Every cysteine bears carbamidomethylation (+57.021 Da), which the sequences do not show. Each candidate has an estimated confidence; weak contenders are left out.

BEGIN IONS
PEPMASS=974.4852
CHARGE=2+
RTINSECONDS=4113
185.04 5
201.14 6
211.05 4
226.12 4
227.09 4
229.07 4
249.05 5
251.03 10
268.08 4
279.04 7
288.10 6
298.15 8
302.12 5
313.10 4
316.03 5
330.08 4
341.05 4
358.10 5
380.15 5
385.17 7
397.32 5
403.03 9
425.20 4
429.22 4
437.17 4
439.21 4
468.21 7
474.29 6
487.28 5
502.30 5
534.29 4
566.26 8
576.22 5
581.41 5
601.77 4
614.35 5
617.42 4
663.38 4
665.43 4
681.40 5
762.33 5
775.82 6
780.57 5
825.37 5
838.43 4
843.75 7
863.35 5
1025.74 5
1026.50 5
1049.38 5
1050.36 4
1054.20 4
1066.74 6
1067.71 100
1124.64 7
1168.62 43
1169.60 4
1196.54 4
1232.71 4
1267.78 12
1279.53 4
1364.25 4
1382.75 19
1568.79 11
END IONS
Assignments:
- 185.04: y1 +R[Label:13C(6)15N(4)]
- 298.15: y2 +L
- 397.32: y3 +V
- 468.21: y4 +A
- 581.41: y5 +L
- 1067.71: y9
- 534.29: y9^2
- 1168.62: y10 +T
- 1267.78: y11 +V
- 1382.75: y12 +D
- 1568.79: y14 +GE
- 279.04: b2 +DY
- 380.15: b3 +T
- 437.17: b4 +G
- 566.26: b5 +E
- 825.37: y7-NH3
- 762.33: b7-H2O
- 863.35: b8-H2O
- 251.03: a2
- 1169.60: y10+i
Match: DYTGEDVTPQNFLAVLR[Label:13C(6)15N(4)]
Certainty: very strong, 99%
Elemental formula: C80[13C]6H132N18[15N]4O29; Matched intensity: 56%; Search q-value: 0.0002; Protein: Legumain (LGMN, Q99538); Residues: 102-118; Protein's organism: Homo sapiens; Measured neutral mass: 1946.956 Da; Order not shown by the fragments: D1-Y2, P9-F12

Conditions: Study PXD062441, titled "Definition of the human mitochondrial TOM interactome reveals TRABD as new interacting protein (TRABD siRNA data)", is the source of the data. The sample derives from Homo sapiens. Recorded for this sample: strain: HEK293 Flp-In T-REx; material: whole cell lysate; medium: SILAC DMEM high glucose with 10% dialyzed FBS; time: 72 h after siRNA transfection; silac mix: TRABD siRNA versus non-targeting siRNA. Proteolysis: trypsin. MS/MS on Orbitrap Ascend, fragmentation by HCD. Low-resolution MS/MS; allow 0.5 m/z on fragment masses.